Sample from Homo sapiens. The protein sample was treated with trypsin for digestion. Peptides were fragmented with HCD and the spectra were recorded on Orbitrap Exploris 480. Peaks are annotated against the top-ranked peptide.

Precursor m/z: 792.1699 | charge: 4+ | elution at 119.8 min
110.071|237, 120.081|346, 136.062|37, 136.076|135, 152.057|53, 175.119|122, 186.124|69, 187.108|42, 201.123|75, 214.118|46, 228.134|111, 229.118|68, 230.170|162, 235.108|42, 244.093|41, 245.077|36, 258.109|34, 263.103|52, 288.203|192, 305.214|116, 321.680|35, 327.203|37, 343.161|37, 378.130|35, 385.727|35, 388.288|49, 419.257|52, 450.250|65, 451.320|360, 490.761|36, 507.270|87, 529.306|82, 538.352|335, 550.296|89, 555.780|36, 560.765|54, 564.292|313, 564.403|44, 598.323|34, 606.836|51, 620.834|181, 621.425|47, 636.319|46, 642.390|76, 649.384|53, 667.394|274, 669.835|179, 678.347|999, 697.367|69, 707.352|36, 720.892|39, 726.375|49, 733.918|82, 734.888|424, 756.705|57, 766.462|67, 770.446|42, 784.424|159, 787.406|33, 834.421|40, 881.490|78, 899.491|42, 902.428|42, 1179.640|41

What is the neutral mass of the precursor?
The m/z less the proton mass (1.00728), all multiplied by 4, is 3164.650 Da.

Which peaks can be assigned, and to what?
451.320  y1 +K(+304.21)
538.352  y2 +S
667.394  y3 +E
766.462  y4 +V
881.490  y5 +D
529.306  b2 +(+304.21)-SH
642.390  b3 +L
770.446  b5 +GA
385.727  b5++
899.491  b6 +E
450.250  b6++
507.270  b7++ +N
564.292  b8++ +N
620.834  b9++ +I
678.347  b10++ +D
734.888  b11++ +L
784.424  b12++ +V
649.384  y3-H2O
555.780  b8-NH3++
669.835  b10-NH3++
726.375  b11-NH3++
186.124  internal NV-CO
201.123  internal ID-CO
214.118  internal NV
228.134  internal NI
229.118  internal ID
235.108  internal DF-CO
244.093  internal EN
245.077  internal ED
258.109  internal GAE
263.103  internal DF
327.203  internal VLN
343.161  internal NID
378.130  internal DFD
110.071  H immonium
120.081  F immonium
305.214  tag ion

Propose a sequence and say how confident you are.
(+304.21)-SHLGAENNIDLVLNVEDFDVESK(+304.21)
Estimated confidence: 99%
Runners-up: none

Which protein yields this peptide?
Lipid scramblase CLPTM1L (CLPTM1L, Q96KA5), residues 63 to 85.